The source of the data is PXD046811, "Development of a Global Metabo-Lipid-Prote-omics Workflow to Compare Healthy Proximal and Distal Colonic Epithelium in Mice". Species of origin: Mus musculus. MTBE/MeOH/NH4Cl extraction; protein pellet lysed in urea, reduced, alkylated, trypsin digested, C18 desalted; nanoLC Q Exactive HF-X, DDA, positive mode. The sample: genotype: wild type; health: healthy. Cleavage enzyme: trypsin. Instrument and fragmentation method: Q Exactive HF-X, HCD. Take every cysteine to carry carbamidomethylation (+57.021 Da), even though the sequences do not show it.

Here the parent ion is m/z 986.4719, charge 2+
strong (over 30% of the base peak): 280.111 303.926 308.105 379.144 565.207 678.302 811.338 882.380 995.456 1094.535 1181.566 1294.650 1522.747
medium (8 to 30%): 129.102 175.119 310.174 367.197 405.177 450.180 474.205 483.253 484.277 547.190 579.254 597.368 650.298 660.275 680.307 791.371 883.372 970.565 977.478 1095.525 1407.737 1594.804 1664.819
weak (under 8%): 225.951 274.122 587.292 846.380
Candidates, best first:
#1 CFAADIISVLAMTMSGER (prob. 0.99)
Modified residues: only the fixed ones
Theoretical neutral mass: 1970.9264 Da
Cleavages seen: 13 of 17
Protein's organism: Mus musculus
Measured neutral mass: 1970.929 Da
What each peak is: y1 at 175.119; a2 at 280.111; b2 at 308.105; b3 at 379.144; int FAAD at 405.177; b4 at 450.180; b5-H2O at 547.190; b5 at 565.207; y5 at 579.254; a6 at 650.298; b6-H2O at 660.275; b6 at 678.302; y6 at 680.307; b7 at 791.371; y7 at 811.338; y8 at 882.380; b9 at 977.478; y9 at 995.456; y10 at 1094.535; y11 at 1181.566; y12 at 1294.650; y13 at 1407.737; y14 at 1522.747; y16 at 1664.819